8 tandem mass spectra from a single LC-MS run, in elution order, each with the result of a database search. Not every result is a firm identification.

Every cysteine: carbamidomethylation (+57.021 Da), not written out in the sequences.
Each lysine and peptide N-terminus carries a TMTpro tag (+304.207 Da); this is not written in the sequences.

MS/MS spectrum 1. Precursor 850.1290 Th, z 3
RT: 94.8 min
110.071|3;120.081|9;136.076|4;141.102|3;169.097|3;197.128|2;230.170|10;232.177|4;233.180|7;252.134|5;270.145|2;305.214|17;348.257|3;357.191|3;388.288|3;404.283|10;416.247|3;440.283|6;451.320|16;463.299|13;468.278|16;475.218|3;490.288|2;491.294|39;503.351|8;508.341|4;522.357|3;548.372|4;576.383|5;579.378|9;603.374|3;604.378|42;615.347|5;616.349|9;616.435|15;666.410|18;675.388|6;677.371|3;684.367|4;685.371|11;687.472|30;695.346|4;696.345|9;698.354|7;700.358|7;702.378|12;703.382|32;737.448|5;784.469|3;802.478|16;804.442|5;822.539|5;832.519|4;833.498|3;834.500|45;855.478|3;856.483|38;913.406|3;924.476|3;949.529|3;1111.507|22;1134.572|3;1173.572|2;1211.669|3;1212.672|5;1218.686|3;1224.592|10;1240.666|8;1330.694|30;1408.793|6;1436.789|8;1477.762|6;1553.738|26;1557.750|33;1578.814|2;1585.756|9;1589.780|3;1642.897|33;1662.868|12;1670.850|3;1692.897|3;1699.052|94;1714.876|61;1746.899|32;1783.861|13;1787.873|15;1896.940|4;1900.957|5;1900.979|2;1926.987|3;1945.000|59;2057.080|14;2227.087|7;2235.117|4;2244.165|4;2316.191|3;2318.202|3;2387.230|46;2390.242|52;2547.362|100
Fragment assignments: no assignments
Interpretation: no peptide assigned

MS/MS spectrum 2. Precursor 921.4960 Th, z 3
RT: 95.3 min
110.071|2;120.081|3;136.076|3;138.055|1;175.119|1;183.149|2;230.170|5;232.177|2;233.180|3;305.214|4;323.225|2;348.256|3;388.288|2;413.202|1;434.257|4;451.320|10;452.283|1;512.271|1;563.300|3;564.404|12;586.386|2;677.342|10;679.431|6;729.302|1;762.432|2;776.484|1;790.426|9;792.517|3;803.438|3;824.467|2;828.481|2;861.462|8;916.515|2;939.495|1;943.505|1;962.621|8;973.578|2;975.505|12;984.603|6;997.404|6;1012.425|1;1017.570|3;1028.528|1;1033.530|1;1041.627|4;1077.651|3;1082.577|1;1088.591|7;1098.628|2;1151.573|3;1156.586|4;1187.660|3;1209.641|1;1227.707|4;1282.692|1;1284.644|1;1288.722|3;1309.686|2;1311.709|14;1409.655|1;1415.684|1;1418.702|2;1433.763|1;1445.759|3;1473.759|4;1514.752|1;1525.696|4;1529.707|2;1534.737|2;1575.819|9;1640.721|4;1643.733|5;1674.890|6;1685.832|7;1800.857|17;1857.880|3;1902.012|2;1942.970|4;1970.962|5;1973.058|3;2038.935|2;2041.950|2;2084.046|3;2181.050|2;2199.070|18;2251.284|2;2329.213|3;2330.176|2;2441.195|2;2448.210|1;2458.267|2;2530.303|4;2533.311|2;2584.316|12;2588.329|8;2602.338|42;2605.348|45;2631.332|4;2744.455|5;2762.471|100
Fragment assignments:
  136.076 immonium Y
  305.214 whole tag
  434.257 b1
  451.320 y1
  563.300 b2
  564.404 y2
  677.342 b3
  679.431 y3
  762.432 a4
  790.426 b4
  792.517 y4
  861.462 b5
  962.621 y6
  975.505 b6
  1077.651 y7
  1088.591 b7
  1187.660 b8
  1311.709 y9
  1433.763 b10-H2O
  1575.819 y11
  1674.890 y12
  1685.832 b12
  1800.857 b13
  1857.880 b14
  1902.012 y14
  1942.970 a15
  1970.962 b15
  1973.058 y15
  2084.046 b16
  2181.050 b17-H2O
  2199.070 b17
  2329.213 y18
  2762.471 p
Interpretation: EENIANIVTYPDDGLIDLK and a sodium ion in place of a proton (+21.982 Da), position not fixed by the fragments
ID confidence: high

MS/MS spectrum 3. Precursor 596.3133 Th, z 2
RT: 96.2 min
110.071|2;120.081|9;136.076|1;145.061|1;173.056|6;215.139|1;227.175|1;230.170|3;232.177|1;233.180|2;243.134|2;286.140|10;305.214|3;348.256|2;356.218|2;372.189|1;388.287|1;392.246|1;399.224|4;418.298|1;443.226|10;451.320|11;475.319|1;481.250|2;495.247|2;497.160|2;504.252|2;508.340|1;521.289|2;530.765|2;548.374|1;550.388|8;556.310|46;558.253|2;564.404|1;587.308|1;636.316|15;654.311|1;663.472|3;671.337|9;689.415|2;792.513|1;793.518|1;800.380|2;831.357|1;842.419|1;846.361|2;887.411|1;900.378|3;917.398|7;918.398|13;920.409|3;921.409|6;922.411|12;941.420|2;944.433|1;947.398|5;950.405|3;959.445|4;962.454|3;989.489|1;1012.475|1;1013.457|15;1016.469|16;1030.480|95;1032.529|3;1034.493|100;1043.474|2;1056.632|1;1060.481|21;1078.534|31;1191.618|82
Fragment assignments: no assignments
Interpretation: not identified

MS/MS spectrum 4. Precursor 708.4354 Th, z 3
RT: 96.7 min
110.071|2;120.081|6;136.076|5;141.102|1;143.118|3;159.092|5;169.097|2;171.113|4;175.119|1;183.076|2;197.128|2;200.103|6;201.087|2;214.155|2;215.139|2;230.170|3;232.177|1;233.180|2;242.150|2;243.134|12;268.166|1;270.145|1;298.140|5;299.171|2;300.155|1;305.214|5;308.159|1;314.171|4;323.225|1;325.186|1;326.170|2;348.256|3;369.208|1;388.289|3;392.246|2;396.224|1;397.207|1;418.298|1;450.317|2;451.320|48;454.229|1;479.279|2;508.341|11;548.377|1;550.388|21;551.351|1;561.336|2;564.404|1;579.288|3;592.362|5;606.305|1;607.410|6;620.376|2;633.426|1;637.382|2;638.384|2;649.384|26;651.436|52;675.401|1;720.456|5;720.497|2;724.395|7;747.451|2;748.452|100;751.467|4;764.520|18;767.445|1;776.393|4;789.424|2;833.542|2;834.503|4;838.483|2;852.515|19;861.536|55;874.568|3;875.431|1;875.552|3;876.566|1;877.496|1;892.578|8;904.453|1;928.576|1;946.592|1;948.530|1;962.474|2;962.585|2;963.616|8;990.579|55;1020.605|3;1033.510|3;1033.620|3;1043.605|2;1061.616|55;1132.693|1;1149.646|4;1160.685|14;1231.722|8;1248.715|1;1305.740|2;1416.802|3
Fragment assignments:
  143.118 internal-LG-CO
  171.113 internal-LG
  183.076 internal-EA-H2O
  197.128 internal-IT-H2O
  200.103 internal-AQ
  201.087 internal-EA
  214.155 internal-QI-CO
  215.139 internal-IT
  242.150 internal-QI
  243.134 internal-IE
  299.171 internal-VAQ
  300.155 internal-EAV
  305.214 whole tag
  314.171 internal-IEA
  392.246 b1
  451.320 y1
  479.279 b2
  550.388 y2
  592.362 b3
  633.426 y3-H2O
  649.384 b4
  651.436 y3
  720.456 a5
  748.452 b5
  764.520 y4
  833.542 a6
  861.536 b6
  874.568 y5-H2O
  875.552 y5-NH3
  892.578 y5
  946.592 y6-NH3
  962.585 a7
  963.616 y6
  990.579 b7
  1033.620 a8
  1043.605 b8-H2O
  1061.616 b8
  1132.693 a9
  1160.685 b9
  1231.722 b10
Interpretation: SSLGVIEAVAQITVK
ID confidence: very high
Calculated monoisotopic mass: 2122.2859 Da
Residues whose order the peaks leave open: none

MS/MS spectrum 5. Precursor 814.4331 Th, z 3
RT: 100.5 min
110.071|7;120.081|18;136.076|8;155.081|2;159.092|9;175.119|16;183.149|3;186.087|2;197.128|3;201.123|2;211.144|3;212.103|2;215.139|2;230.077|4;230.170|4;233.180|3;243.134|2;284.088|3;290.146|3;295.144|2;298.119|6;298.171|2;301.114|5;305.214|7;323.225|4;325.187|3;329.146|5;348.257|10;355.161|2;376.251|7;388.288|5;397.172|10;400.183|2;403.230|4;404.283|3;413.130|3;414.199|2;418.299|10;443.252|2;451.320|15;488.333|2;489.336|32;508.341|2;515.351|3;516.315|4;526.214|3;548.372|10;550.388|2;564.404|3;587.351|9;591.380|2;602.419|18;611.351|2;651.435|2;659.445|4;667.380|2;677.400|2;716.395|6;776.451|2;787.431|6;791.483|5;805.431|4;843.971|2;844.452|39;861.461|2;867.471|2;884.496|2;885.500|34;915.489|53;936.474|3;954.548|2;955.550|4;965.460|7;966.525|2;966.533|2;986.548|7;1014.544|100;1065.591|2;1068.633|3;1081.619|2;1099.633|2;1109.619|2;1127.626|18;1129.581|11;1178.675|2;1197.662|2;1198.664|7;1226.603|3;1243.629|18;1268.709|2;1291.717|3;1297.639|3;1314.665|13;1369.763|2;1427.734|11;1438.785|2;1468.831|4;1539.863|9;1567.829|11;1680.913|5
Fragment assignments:
  175.119 y1
  186.087 internal-AN
  215.139 internal-EL-CO
  230.077 internal-ND
  243.134 internal-EL
  284.088 internal-N(-nh3)AD
  290.146 y2
  301.114 internal-AND
  305.214 whole tag
  329.146 internal-NDV
  348.257 a1
  376.251 b1
  397.172 internal-IN(-nh3)AD
  400.183 internal-ANDV
  403.230 y3
  413.130 internal-N(-nh3)ADE
  414.199 internal-LAND
  489.336 b2
  516.315 y4
  587.351 y5
  602.419 b3
  716.395 y6
  787.431 y7
  844.452 y8
  885.500 b6
  915.489 y9
  986.548 a7
  1014.544 b7
  1099.633 a8
  1109.619 b8-H2O
  1127.626 b8
  1129.581 y11
  1198.664 b9
  1226.603 y12-NH3
  1243.629 y12
  1297.639 y13-NH3
  1314.665 y13
  1427.734 b11
Interpretation: ALIN(-nh3)ADELANDVAGAEALLDR
ID confidence: moderate

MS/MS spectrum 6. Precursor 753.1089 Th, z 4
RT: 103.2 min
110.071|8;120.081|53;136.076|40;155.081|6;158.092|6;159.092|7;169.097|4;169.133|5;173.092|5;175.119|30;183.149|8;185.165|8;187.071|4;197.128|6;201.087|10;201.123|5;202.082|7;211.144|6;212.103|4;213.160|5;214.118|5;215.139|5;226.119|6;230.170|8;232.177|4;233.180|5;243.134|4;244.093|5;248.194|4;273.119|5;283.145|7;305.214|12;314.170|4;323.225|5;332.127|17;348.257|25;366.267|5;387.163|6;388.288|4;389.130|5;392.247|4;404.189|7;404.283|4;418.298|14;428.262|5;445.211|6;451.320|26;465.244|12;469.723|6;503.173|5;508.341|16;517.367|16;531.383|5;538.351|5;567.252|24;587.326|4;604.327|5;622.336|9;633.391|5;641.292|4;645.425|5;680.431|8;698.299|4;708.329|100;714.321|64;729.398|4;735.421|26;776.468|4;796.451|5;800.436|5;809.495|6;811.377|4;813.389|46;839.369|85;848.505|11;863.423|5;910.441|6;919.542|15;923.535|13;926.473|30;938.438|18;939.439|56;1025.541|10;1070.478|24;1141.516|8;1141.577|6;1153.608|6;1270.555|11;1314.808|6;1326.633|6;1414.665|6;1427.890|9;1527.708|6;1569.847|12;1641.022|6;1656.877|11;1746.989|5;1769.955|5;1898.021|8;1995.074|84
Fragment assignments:
  120.081 immonium F
  136.076 immonium Y
  158.092 y1-NH3
  173.092 internal-AE-CO
  175.119 y1
  185.165 internal-LV-CO
  187.071 internal-GE
  201.087 internal-AE
  202.082 internal-NS
  213.160 internal-LV
  214.118 internal-VN
  215.139 internal-EL-CO
  243.134 internal-EL
  244.093 internal-QD
  273.119 y2-NH3
  305.214 whole tag
  314.170 internal-AEL
  332.127 internal-MAE
  387.163 y3-NH3
  389.130 internal-SGED
  404.189 y3
  445.211 internal-MAEL
  465.244 b1
  567.252 y4
  708.329 b3
  714.321 y5
  811.377 a4
  813.389 y6
  839.369 b4
  910.441 a5
  926.473 y7
  938.438 b5
  939.439 b5 13C
  1025.541 y8
  1326.633 y11
  1527.708 y13
Interpretation: CQDMVMAELVNSGEDVLVFYNDR isolated at M+1
ID confidence: very high
Calculated monoisotopic mass: 3007.4050 Da
Species: Rattus norvegicus
Residues whose order the peaks leave open: Q2-D3, M6-V10, N11-S12, G13-D15, N21-D22

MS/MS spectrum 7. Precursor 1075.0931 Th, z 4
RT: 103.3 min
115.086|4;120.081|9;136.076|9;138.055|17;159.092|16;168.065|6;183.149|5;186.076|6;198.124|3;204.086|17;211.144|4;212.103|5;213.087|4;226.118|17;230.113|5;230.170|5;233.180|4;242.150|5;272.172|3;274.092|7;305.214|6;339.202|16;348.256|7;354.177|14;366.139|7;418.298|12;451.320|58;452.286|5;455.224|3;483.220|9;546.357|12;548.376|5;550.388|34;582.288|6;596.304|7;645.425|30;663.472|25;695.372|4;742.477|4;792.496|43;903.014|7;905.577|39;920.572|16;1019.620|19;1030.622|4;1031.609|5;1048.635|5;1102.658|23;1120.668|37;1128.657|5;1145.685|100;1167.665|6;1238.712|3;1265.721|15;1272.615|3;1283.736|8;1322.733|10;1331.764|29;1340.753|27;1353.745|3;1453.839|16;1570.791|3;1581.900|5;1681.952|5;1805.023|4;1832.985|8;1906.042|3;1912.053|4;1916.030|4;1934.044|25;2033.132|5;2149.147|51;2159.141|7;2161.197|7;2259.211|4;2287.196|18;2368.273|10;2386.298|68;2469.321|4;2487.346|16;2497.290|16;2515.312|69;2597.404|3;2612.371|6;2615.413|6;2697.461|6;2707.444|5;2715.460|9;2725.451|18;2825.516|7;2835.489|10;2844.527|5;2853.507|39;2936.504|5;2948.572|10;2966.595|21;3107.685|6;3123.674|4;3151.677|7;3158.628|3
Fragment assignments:
  120.081 immonium F
  136.076 immonium Y
  159.092 immonium W
  183.149 internal-PI-CO
  198.124 internal-PQ-CO
  211.144 internal-PI
  212.103 internal-QT-H2O
  226.118 internal-PQ
  230.113 internal-QT
  242.150 internal-IQ
  305.214 whole tag
  339.202 internal-PIQ
  354.177 internal-PQQ
  418.298 b1
  451.320 y1
  452.286 internal-PIQI
  455.224 internal-QTPQ
  483.220 internal-PQQE
  546.357 b2
  550.388 y2
  596.304 internal-PQQEL
  645.425 b3
  663.472 y3
  695.372 internal-PQQELV
  792.496 b4
  905.577 b5
  920.572 y5
  1019.620 b6
  1030.622 y6-H2O
  1031.609 y6-NH3
  1048.635 y6
  1102.658 b7-H2O
  1120.668 b7
  1128.657 y7-NH3
  1145.685 y7
  1265.721 b8-H2O
  1283.736 b8
  1322.733 b9-H2O
  1331.764 y8
  1340.753 b9
  1453.839 b10
  1581.900 b11
  1912.053 b14
  2033.132 y14
  2161.197 y15
  2386.298 y17
  2487.346 y18
  2497.290 b19-H2O
  2515.312 b19
  2597.404 y19-H2O
  2612.371 b20
  2615.413 y19
  2697.461 a21
  2707.444 b21-H2O
  2725.451 b21
  2825.516 a22
  2835.489 b22-H2O
  2844.527 y21
  2853.507 b22
  2948.572 b23-H2O
  2966.595 b23
Interpretation: LQVFLNTYGIQTQTPQQVEPIQIWPQQELVK with a sodium ion in place of a proton (+21.982 Da); the site is not settled
ID confidence: high
Species: Rattus norvegicus

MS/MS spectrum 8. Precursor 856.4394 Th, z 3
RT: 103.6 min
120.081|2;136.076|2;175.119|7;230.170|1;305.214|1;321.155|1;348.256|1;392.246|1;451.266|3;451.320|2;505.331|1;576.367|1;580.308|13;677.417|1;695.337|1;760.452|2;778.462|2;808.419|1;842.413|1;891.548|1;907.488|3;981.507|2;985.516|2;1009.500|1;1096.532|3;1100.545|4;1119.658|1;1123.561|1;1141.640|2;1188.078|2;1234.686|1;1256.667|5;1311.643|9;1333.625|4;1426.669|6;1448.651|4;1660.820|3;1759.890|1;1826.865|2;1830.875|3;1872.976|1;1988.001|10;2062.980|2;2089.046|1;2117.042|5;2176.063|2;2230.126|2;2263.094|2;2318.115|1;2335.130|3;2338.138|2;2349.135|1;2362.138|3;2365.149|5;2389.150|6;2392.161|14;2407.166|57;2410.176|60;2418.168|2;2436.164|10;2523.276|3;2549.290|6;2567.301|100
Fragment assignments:
  136.076 immonium Y
  175.119 y1
  305.214 whole tag
  321.155 y2-NH3
  392.246 b1
  451.266 y3
  505.331 b2
  576.367 b3
  580.308 y4
  677.417 b4
  695.337 y5
  760.452 b5-H2O
  778.462 b5
  808.419 y6
  891.548 b6
  907.488 y7
  1123.561 y9
  1141.640 b8
  1256.667 b9
  1311.643 y11
  1426.669 y12
  1660.820 b13
  1759.890 b14
  1872.976 b15
  1988.001 b16
  2062.980 y18
  2089.046 a17
  2117.042 b17
  2176.063 y19
  2230.126 b18
  2567.301 p
Interpretation: SIATTLIDDTSSEVLDELYR and a sodium ion in place of a proton (+21.982 Da), position not fixed by the fragments
ID confidence: high
Species: Rattus norvegicus

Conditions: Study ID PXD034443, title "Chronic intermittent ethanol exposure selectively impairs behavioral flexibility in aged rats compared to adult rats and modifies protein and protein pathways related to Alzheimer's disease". Source species: Rattus norvegicus. The sample: material: hippocampus; time: aged (70 weeks old at start); tmt mix: ethanol gavage and water gavage rats; fraction: 18. Peptides were generated by digestion with trypsin. MS used: Q Exactive HF.